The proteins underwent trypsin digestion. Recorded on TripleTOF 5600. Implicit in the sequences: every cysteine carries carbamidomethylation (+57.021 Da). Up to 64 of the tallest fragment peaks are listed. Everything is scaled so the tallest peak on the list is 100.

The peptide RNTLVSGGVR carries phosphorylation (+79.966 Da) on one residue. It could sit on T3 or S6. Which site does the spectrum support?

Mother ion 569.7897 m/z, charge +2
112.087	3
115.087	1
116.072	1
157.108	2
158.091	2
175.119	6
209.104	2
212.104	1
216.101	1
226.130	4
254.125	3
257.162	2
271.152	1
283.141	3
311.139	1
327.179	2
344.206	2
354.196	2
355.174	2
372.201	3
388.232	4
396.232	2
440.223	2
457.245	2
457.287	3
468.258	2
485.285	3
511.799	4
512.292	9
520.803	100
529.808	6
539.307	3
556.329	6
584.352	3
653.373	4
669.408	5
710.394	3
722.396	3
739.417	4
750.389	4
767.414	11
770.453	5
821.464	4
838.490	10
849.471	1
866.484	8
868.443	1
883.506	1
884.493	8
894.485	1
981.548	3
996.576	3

It is on S6, making the peptide RNTLVS(+79.97)GGVR. Ion evidence (b(3) at 372.201, b(4) at 485.285 and b(5) at 584.352) fits S6, not T3.

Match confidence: 99%
Assignments: 112.087 imm. R-NH3, 157.108 y(1)-H2O, 158.091 y(1)-NH3, 175.119 y(1), 216.101 NT internal, 254.125 b(2)-NH3, 257.162 y(2)-NH3, 271.152 b(2), 344.206 a(3), 355.174 b(3)-NH3, 372.201 b(3), 388.232 y(4), 457.287 a(4), 468.258 b(4)-NH3, 485.285 b(4), 520.803 precursor-H3PO4^2, 584.352 b(5), 653.373 b(6)-H3PO4, 669.408 y(7)-H3PO4, 710.394 b(7)-H3PO4, 767.414 b(8)-H3PO4, 770.453 y(8)-H3PO4, 866.484 b(9)-H3PO4, 884.493 y(9)-H3PO4